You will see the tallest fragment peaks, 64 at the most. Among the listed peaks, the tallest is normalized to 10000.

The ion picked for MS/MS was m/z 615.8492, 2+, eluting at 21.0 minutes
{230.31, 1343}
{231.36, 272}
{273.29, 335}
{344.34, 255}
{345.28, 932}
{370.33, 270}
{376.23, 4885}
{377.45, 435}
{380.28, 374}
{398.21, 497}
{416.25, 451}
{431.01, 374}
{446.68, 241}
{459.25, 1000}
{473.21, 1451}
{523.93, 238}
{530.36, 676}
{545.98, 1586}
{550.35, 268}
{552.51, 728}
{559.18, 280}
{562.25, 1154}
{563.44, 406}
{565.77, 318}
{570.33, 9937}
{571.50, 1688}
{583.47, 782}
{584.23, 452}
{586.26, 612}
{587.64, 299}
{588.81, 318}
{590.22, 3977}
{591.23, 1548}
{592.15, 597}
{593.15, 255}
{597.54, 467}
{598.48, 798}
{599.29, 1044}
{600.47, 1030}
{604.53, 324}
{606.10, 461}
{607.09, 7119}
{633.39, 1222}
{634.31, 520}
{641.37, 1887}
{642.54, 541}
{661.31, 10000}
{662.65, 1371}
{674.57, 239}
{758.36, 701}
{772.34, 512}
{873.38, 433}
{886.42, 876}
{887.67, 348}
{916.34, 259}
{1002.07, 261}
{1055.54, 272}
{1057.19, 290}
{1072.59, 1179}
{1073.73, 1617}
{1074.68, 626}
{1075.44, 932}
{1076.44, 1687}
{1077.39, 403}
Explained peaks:
376.23: y1 +K(tmt)
473.21: y2 +P
570.33: y3 +P
641.37: y4 +A
772.34: y5 +M
886.42: y6 +N
345.28: b1 +(tmt)-D
459.25: b2 +N
590.22: b3 +M
661.31: b4 +A
758.36: b5 +P
562.25: a3
607.09: precursor-H2O 2+
571.50: y3 isotope
591.23: b3 isotope
642.54: y4 isotope
ID: (tmt)-DNMAPPK(tmt)
Assignment confidence: very strong
Other candidates: none
Mods: a TMT 6/10/11-plex tag on the N-terminus and a TMT 6/10/11-plex tag on K7 | Elemental formula: C48[13C]8H93N11[15N]2O15S | Share of listed intensity explained: 63% | Cleavages seen: 6 of 6 | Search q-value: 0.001 | Protein's organism: Mus musculus | Precursor neutral mass: 1229.684 Da

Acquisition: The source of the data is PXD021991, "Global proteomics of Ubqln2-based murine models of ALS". The study covers Homo sapiens and Mus musculus. Conditions of this sample: material: hippocampus; tmt channels: Ubqln2 knockout and wild type littermates mixed; method: TMT10-plex SPS-MS3, Orbitrap Fusion; fraction: 2. Protein digestion was performed with trypsin. Frag. method: CID. Fragment tolerance: 0.5 m/z.